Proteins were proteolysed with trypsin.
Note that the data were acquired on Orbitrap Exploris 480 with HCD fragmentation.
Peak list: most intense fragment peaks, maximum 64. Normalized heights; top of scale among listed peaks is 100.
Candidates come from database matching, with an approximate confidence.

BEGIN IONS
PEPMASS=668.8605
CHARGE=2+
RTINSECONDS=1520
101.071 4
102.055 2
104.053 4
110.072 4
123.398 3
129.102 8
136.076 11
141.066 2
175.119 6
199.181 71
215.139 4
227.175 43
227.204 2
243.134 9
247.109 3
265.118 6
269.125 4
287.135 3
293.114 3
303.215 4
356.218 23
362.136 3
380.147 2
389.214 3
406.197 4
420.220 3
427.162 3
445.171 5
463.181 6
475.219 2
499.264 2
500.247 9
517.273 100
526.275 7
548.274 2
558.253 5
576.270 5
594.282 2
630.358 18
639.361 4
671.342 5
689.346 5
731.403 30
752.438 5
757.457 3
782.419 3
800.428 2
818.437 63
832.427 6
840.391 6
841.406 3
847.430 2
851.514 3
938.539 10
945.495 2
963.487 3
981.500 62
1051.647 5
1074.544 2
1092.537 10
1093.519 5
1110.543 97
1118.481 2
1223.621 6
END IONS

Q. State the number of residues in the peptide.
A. 12 residues in total.

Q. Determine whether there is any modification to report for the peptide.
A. The answer is no.

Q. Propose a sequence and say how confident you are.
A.
  IIEYSTIPGTSR (prob. 0.99)

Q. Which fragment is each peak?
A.
102.055 E immonium
136.076 Y immonium
175.119 y1
199.181 a2
215.139 TI internal
227.175 b2
243.134 IE internal
265.118 EY-CO internal
293.114 EY internal
356.218 b3
362.136 EYS-H2O internal
380.147 EYS internal
406.197 IEY internal
420.220 y4
499.264 y5-H2O
500.247 y5-NH3
517.273 y5
630.358 y6
689.346 b6-H2O
731.403 y7
800.428 y8-H2O
818.437 y8
963.487 y9-H2O
981.500 y9
1092.537 y10-H2O
1093.519 y10-NH3
1110.543 y10
1223.621 y11
Probable second peptide in the scan: GTQLSVLLHGQGK, charge 2, m/z 669.38; its peaks: b3 287.135, y4 389.214, y5 526.275, y6 639.361, y7 752.438, y8 851.514, y9 938.539